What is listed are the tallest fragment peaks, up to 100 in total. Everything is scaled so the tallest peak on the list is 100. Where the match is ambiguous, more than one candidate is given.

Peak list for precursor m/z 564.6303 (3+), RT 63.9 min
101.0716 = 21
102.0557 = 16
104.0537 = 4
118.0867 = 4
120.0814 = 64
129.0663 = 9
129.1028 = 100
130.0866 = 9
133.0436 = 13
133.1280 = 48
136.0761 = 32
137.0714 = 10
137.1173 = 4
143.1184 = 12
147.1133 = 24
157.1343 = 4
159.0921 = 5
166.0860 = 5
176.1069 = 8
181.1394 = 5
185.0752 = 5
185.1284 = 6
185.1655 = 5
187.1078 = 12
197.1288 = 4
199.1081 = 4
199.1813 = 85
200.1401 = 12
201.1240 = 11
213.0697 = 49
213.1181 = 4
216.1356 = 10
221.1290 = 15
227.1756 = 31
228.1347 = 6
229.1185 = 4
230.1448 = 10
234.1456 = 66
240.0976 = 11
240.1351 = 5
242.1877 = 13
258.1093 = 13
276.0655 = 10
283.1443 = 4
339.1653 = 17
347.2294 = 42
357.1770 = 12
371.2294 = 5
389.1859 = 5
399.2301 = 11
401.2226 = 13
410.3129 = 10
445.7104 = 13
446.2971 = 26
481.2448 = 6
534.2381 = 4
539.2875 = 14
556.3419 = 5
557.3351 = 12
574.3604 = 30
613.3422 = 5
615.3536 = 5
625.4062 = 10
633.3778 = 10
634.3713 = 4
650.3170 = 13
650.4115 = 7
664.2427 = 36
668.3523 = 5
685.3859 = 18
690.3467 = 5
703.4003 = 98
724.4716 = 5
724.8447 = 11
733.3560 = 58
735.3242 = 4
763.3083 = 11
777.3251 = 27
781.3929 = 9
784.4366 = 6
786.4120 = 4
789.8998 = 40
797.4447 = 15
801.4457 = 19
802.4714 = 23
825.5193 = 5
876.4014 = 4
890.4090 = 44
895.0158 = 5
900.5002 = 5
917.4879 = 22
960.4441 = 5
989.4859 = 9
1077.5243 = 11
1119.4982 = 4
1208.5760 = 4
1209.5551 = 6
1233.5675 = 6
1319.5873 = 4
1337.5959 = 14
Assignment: ILKEMC[Carbamidomethyl]DVEQVLSK
Probability correct: 0.99
Mods: carbamidomethylation on C6
Chemical formula: C72H126N18O24S2
Explained intensity: 62%
Protein match: Chromosome-associated kinesin KIF4A (KIF4A, O95239)
Protein positions: 1166-1179
Species: Homo sapiens
Precursor neutral mass: 1690.869 Da
Order not shown by the fragments: none
Assignments:
101.0716,Imm-Q
102.0557,Imm-E
104.0537,Imm-M
129.1028,y1-H2O
130.0866,y1-NH3
133.0436,Imm-C(cam)
147.1133,y1
199.1813,a2
200.1401,int QV-CO
201.1240,int LS
216.1356,y2-H2O
227.1756,b2
228.1347,int QV
229.1185,int VE
234.1456,y2
240.0976,int EQ-H2O
242.1877,int LK
258.1093,int EQ
276.0655,int C[Carbamidomethyl]D
339.1653,int VEQ-H2O
347.2294,y3
357.1770,int VEQ
371.2294,int LKE
389.1859,int KEM
445.7104,b7²⁺
446.2971,y4
556.3419,y5-H2O
557.3351,y5-NH3
574.3604,y5
615.3536,b5
685.3859,y6-H2O
703.4003,y6
724.8447,y12-NH3²⁺
733.3560,y12²⁺
781.3929,y13-NH3²⁺
789.8998,y13²⁺
802.4714,y7
890.4090,b7
917.4879,y8
989.4859,b8
1077.5243,y9
1208.5760,y10
1319.5873,y11-H2O
1337.5959,y11

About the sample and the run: Organism of origin: Homo sapiens. Proteins were proteolysed with trypsin. Fragmentation = HCD.